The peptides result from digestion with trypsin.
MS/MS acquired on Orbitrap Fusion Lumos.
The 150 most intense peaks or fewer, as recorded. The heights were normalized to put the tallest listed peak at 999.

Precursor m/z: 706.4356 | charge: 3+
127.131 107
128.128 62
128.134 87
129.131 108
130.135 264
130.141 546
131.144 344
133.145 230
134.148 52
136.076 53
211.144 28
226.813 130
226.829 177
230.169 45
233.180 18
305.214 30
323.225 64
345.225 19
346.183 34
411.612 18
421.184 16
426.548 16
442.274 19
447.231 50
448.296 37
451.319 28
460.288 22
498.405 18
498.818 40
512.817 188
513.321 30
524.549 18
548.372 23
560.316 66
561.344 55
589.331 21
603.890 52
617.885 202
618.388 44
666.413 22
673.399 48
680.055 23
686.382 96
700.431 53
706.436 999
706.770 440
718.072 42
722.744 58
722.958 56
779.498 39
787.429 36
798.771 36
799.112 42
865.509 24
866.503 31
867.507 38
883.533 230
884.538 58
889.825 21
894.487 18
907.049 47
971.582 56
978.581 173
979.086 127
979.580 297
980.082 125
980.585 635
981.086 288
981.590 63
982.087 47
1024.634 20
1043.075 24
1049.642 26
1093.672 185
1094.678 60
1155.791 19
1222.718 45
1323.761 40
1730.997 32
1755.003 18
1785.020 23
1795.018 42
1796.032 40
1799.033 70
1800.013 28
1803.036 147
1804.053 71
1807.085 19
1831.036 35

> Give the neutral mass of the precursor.
With 1.00728 as the proton mass, (m/z − 1.00728) × 3 = 2116.285 Da.

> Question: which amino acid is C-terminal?
Arginine, i.e. R.

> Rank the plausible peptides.
[TMTpro]-GK[TMTpro]TQ[Deamidated]PLPILITGGGR
Assignment confidence: secure, 99%

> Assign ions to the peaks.
706.44 [parent(3+)] | 130.14 [reporter ion] | 706.77 [parent(3+) iso1] | 131.14 [reporter ion] | 130.14 [reporter ion] | 883.53 [y9] | 133.15 [reporter ion] | 617.89 [b6(2+)] | 512.82 [b4(2+)] | 1093.67 [y11] | 129.13 [reporter ion] | 127.13 [reporter ion] | 128.13 [reporter ion] | 560.32 [y6] | 128.13 [reporter ion] | 1094.68 [y11 iso1] | 884.54 [y9 iso1] | 722.96 [b8(2+)] | 561.34 [b5(2+)] | 700.43 [parent-18(3+)] | 134.15 [reporter ion] | 447.23 [y5] | 673.40 [y7] | 1222.72 [y12] | 618.39 [b6(2+) iso1] | 1323.76 [y13] | 498.82 [y10(2+)] | 779.50 [b9(2+)] | 448.30 [b3(2+)] | 346.18 [y4] | 866.50 [y9-17] | 305.21 [whole tag] | 513.32 [b4(2+) iso1] | 211.14 [internal PL] | 666.41 [b7(2+)] | 1024.63 [b4] | 442.27 [y9(2+)]

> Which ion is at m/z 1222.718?
The ion y12 gives the peak at m/z 1222.718; it corresponds to the last 12 residues (QPLPILITGGGR), charge 1+.

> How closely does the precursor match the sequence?
The m/z calculates to 706.4361, so the error is -0.7 ppm.

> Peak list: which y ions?
y4, y5, y6, y7, y9, y10, y11, y12 and y13.

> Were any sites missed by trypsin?
1: after K2.